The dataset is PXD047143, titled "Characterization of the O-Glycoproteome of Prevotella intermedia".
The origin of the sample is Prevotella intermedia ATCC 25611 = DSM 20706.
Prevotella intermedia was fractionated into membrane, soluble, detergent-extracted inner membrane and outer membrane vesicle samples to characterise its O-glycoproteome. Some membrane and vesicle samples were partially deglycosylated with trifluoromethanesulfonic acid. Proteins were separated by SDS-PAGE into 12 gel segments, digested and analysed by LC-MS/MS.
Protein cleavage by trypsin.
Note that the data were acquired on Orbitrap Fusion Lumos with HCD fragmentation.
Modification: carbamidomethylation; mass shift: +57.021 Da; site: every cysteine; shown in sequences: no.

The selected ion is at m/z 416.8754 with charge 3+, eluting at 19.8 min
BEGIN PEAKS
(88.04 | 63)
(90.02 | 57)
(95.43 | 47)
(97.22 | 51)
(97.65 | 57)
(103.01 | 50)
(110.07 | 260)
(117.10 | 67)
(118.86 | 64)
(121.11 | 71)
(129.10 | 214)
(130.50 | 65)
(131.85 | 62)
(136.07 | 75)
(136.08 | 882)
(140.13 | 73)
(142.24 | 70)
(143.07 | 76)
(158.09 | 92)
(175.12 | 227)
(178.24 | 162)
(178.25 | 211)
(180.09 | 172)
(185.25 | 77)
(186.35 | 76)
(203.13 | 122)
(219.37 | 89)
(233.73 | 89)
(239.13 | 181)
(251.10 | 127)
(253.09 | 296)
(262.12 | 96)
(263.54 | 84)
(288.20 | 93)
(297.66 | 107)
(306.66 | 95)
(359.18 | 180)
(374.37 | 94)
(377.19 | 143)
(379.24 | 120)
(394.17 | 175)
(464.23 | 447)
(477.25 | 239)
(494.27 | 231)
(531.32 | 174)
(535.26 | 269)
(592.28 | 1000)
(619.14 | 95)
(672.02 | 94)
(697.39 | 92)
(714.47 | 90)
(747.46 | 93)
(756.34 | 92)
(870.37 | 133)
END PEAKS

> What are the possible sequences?
KLHDYGASW(ox)R
Probability: 0.90

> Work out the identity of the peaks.
y5 592.28
imm(Y) 136.08
y3 464.23
HD internal 253.09
y4 535.26
imm(H) 110.07
b4-17 477.25
b4 494.27
y1 175.12
b4-17^2 239.13
y2-18 359.18
y2 377.19
y7 870.37
b3 379.24
y1-17 158.09
imm(D) 88.04

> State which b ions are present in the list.
b3 and b4.

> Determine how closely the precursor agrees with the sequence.
The deviation from the calculated m/z of 416.8755 is -0.3 ppm.